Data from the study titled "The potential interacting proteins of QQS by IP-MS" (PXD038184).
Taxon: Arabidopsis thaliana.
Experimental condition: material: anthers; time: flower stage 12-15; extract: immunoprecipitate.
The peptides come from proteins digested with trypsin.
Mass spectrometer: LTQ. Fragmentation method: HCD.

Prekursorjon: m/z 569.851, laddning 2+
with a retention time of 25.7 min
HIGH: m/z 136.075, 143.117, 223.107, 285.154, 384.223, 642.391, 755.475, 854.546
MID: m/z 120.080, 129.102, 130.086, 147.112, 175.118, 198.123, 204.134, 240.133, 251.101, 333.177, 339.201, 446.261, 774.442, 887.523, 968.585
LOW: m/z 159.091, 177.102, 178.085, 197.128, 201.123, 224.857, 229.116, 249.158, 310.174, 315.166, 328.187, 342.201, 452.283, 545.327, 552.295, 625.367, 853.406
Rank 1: [Carbamidomethyl]-INVIPVLASR - 0.85
Modifications: carbamidomethylation on the N-terminus
Formula: C51H91N15O14
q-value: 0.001
Precursor neutral mass: 1137.687 Da
Matched peaks: 143.117 -> a1, 175.118 -> y1, 197.128 -> internal PV, 285.154 -> b2, 384.223 -> b3, 625.367 -> y6-17, 642.391 -> y6, 755.475 -> y7, 854.546 -> y8, 968.585 -> y9